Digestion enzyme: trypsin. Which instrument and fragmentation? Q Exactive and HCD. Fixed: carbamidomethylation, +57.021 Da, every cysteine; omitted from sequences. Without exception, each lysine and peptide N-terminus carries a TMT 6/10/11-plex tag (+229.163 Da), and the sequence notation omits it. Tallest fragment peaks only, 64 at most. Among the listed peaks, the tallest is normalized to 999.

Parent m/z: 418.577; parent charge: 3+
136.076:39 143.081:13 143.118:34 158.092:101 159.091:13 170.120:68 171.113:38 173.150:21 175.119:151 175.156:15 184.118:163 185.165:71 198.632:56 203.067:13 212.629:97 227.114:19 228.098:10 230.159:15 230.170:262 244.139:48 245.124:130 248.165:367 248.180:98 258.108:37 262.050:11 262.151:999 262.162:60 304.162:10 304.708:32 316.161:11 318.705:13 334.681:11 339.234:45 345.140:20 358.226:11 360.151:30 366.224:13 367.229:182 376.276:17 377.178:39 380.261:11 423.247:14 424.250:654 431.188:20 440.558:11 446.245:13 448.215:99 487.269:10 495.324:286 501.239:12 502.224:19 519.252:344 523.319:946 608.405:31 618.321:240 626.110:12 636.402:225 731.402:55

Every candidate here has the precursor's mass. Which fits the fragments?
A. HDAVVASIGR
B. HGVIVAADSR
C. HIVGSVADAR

Which one? B, HGVIVAADSR. Number of matched b and y ions: 3 for A, 15 for B and 6 for C.

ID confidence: confident, 99%
Marked peaks: 262.151 = y2, 523.319 = b3, 424.250 = b2, 519.252 = y5, 495.324 = a3, 230.170 = whole tag, 618.321 = y6, 636.402 = b4, 367.229 = b1, 184.118 = b1^2+, 175.119 = y1, 245.124 = y2-NH3, 158.092 = y1-NH3, 448.215 = y4, 212.629 = b2^2+, 262.162 = b3^2+, 731.402 = y7, 244.139 = y2-H2O, 339.234 = a1, 377.178 = y3, 171.113 = internal VA, 258.108 = internal AAD, 143.118 = internal VA-CO, 608.405 = a4, 360.151 = y3-NH3, 345.140 = internal AADS, 431.188 = y4-NH3, 502.224 = y5-NH3, 318.705 = b4^2+, 143.081 = internal AA, 203.067 = internal DS, 501.239 = y5-H2O